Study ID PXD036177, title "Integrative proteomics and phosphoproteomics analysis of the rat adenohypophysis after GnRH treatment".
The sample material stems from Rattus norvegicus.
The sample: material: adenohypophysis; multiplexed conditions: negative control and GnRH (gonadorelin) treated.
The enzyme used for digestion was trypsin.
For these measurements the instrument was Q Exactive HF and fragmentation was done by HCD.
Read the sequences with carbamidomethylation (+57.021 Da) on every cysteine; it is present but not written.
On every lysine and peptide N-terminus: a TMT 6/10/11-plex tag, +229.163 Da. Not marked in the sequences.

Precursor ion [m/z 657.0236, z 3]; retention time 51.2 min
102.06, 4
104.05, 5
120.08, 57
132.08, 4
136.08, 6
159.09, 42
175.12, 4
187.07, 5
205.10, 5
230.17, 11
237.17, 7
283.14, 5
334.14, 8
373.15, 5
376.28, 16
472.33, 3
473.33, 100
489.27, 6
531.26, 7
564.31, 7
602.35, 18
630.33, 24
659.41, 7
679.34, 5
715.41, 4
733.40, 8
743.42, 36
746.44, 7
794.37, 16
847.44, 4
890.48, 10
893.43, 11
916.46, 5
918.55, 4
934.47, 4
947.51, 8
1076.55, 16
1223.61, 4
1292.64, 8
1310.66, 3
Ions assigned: y1+ +K at 376.28, y2+ +P at 473.33, y2++ at 237.17, y3+ +W at 659.41, y4+ +S at 746.44, b3+ +GDE at 531.26, b4+ +V at 630.33, b5+ +I at 743.42, b6+ +F at 890.48, b7+ +G at 947.51, b8+ +E at 1076.55, b9+ +F at 1223.61, b10+ +S at 1310.66, b10-H2O+ at 1292.64, internal-GE at 187.07, internal-FG at 205.10, internal-FGE at 334.14, internal-EVIF at 489.27, imm E at 102.06, imm F at 120.08, imm W at 159.09, intact tag at 230.17
Top candidate: GDEVIFGEFSWPK (confidence 0.99)
Modifications: only the fixed ones
Molecular formula: C88[13C]8H139N17[15N]2O25
Theoretical neutral mass: 1968.0399 Da
Matched intensity: 77%
Cleavages seen: 10 of 12
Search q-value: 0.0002
From protein: Parafibromin (Cdc73, Q4V8C8)
Protein positions: 22-34
Residues whose order the peaks leave open: G1-E3